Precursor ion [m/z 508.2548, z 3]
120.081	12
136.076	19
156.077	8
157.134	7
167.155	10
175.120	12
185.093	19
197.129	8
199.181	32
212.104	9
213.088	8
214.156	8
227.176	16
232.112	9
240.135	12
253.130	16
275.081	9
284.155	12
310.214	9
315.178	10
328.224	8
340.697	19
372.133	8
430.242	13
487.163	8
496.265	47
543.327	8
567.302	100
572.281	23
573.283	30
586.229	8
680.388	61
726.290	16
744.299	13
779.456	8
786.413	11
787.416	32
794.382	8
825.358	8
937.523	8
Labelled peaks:
y1: 156.077
y2: 253.130
y4: 496.265
y5: 567.302
y5(2+): 284.155
y6: 680.388
y6(2+): 340.697
y7: 779.456
y9: 937.523
b2: 213.088
b4: 487.163
b5: 586.229
b7: 744.299
b7-18: 726.290
b8-18: 825.358
a2: 185.093
PN internal: 212.104
NC(cam) internal: 275.081
ASR internal: 315.178
PNC(cam) internal: 372.133
Suggested sequence: DPNC(cam)VGTVLASRPH
Confidence: almost certain, 99%
Could also be: none close
Mods: carbamidomethylation on C4; Chemical formula: C63H103N21O21S; Calculated mass: 1521.7358 Da; Cleavages seen: 9 of 13; From protein: DAZ-associated protein 1 (DAZAP1, Q96EP5); Location: 60-73; Organism: Homo sapiens; Precursor neutral mass: 1521.743 Da

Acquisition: Sampled organism(s): Homo sapiens. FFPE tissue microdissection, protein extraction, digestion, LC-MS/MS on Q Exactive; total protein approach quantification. Sample conditions: material: colorectal tissue, microdissected cells (FFPE); clinical group: cancer. Spectra were acquired by HCD fragmentation.